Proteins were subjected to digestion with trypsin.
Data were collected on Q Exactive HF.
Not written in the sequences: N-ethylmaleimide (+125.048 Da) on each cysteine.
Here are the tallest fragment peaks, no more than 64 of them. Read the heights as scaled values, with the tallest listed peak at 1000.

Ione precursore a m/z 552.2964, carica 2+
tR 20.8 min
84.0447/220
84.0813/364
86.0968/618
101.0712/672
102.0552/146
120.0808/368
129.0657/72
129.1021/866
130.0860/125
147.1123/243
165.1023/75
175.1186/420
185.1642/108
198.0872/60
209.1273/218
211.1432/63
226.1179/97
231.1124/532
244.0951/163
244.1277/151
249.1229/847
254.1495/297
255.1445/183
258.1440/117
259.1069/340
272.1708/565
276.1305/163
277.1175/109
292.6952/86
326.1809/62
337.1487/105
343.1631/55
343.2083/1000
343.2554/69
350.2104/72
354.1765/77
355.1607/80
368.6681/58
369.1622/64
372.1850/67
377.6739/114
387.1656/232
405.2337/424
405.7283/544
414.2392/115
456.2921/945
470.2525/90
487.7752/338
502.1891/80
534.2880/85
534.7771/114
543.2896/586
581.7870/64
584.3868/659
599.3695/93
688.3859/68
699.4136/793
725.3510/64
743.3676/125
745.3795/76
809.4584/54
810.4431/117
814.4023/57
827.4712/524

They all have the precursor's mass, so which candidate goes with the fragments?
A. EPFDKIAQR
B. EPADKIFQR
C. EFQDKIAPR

C

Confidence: near certain
Fragment assignments: Imm-E-H2O 84.0447 | Imm-K-NH3 84.0813 | Imm-L/I 86.0968 | Imm-Q 101.0712 | a1+ 102.0552 | Imm-F 120.0808 | y1+ 175.1186 | int. DK 244.1277 | a2+ 249.1229 | y2-NH3+ 255.1445 | b2-H2O+ 259.1069 | y2+ 272.1708 | b2+ 277.1175 | y5++ 292.6952 | y3-NH3+ 326.1809 | y3+ 343.2083 | y6++ 350.2104 | b6-H2O++ 372.1850 | b3-H2O+ 387.1656 | y7-H2O++ 405.2337 | y7-NH3++ 405.7283 | y7++ 414.2392 | y4+ 456.2921 | y8++ 487.7752 | b4-H2O+ 502.1891 | precursor-H2O++ 543.2896 | y5+ 584.3868 | y6+ 699.4136 | b6-H2O+ 743.3676 | y7-H2O+ 809.4584 | y7-NH3+ 810.4431 | b7-H2O+ 814.4023 | y7+ 827.4712